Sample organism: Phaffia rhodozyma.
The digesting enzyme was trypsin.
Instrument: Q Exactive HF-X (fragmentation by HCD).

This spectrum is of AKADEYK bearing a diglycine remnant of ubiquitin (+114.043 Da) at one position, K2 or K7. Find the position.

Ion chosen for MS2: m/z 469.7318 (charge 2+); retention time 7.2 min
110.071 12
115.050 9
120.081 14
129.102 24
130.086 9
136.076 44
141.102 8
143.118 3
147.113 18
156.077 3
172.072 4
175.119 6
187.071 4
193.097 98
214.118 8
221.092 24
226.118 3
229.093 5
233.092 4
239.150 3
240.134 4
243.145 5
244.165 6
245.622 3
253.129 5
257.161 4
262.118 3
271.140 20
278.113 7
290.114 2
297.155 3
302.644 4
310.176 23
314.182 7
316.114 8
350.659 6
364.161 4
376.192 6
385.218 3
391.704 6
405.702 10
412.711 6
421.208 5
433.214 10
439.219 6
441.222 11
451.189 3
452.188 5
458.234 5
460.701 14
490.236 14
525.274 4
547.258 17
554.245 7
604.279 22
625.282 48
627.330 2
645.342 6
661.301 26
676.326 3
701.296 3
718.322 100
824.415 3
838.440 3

The modification is located at K2, i.e. AK(gg)ADEYK. Evidence: y1 at 147.113, y2 at 310.176 and y5 at 625.282. Fits K2. Does not fit K7.

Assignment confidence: very high
Peak identities: y1-H2O = 129.10, y1-NH3 = 130.09, imm Y = 136.08, y1 = 147.11, b2-NH3 = 297.16, y2 = 310.18, b2 = 314.18, int. ADE = 316.11, b3 = 385.22, y3-H2O = 421.21, y3 = 439.22, y4 = 554.25, y5 = 625.28
Probable co-eluting peptide: GYGGGGGGGGSR [z=2] - y1 = 175.12, b2 = 221.09, b3 = 278.11, y4 = 376.19, y5 = 433.21, y6 = 490.24, y7 = 547.26, y8 = 604.28, y9 = 661.30, y10 = 718.32